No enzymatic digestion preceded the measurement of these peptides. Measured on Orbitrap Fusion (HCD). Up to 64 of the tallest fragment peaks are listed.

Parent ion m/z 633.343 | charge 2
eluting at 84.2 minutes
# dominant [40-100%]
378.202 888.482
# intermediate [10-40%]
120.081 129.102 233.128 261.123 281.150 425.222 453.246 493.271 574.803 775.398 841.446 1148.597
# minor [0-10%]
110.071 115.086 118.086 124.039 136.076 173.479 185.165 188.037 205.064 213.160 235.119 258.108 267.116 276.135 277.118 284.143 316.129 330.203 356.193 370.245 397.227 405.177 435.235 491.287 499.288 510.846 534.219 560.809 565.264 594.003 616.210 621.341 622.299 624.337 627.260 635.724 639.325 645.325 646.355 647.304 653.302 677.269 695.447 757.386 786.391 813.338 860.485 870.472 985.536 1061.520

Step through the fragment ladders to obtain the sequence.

For the precursor at m/z 633.343 in charge state 2+, the neutral mass is 1264.671 Da.

y-ion series, C-terminus onward, starting at 19.018 (water plus a proton):
y1 118.086: +99.068 = V
y2 281.150: +163.064 = Y
y3 378.202: +97.052 = P
y4 491.287: +113.085 = L/I
Final y -> MH+: 774.39 = residues left unassigned

b series, reading in from the N-terminus, initial value a proton (1.007):
b 370.245: +369.238 = residues left unassigned
b 499.288: +129.043 = E
b 646.355: +147.067 = F
b 775.398: +129.043 = E
b 888.482: +113.084 = L/I
b 985.536: +97.054 = P
b 1148.597: +163.061 = Y
Remaining mass between the last b ion and MH+ - H2O: 99.07 = V

Result: [369.238 Da]EFELPYV, incomplete where a mass is shown. Mass does not tell L from I, so L stands for either.

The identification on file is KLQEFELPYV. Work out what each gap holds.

KLQ accounts for the 369.238 gap (calc. 369.238).
Total: 1264.670 Da calculated, 1264.671 Da from the precursor.

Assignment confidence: firm
Marked peaks: 888.482 = b7, 378.202 = y3, 233.128 = internal PY-CO, 775.398 = b6, 493.271 = b8^2, 1148.597 = b9, 261.123 = internal PY, 120.081 = immonium F, 574.803 = b9^2, 281.150 = y2, 136.076 = immonium Y, 118.086 = y1, 646.355 = b5, 860.485 = a7, 624.337 = prec-H2O^2, 491.287 = y4, 370.245 = b3, 277.118 = internal EF, 499.288 = b4, 870.472 = b7-H2O, 258.108 = internal QE, 405.177 = internal QEF, 757.386 = b6-H2O, 985.536 = b8, 534.219 = internal QEFE